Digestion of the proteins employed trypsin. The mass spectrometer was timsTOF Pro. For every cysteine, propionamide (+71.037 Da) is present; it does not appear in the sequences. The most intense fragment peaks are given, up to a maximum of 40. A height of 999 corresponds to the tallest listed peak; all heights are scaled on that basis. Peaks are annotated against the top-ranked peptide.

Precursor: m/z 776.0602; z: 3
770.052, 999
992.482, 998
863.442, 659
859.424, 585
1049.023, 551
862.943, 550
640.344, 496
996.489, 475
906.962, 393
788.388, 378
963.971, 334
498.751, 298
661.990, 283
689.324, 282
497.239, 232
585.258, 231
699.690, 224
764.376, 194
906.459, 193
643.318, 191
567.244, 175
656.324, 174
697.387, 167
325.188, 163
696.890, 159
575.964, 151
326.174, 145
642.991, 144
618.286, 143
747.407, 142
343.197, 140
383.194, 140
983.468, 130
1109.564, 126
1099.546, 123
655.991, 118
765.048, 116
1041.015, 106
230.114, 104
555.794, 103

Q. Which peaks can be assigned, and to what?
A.
618.29 → y5
689.32 → y6
788.39 → y7
859.42 → y8
996.49 → y9
498.75 → y9 2+
1109.56 → y10
640.34 → y12 2+
696.89 → y13 2+
747.41 → y14 2+
862.94 → y16 2+
906.46 → y17 2+
963.97 → y18 2+
992.48 → y19 2+
661.99 → y19 3+
1049.02 → y20 2+
699.69 → y20 3+
1099.55 → y21 2+
230.11 → b2
343.20 → b3
983.47 → y19-H2O 2+
325.19 → b3-H2O
326.17 → b3-NH3
383.19 → b4-NH3
497.24 → b5-H2O
585.26 → b6-NH3
770.05 → prec-H2O 3+
697.39 → y13 2+ M+1
863.44 → y16 2+ M+1
906.96 → y17 2+ M+1

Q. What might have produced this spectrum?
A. QTIGN(deam)SCGTIGLIHAVANNQDK 0.98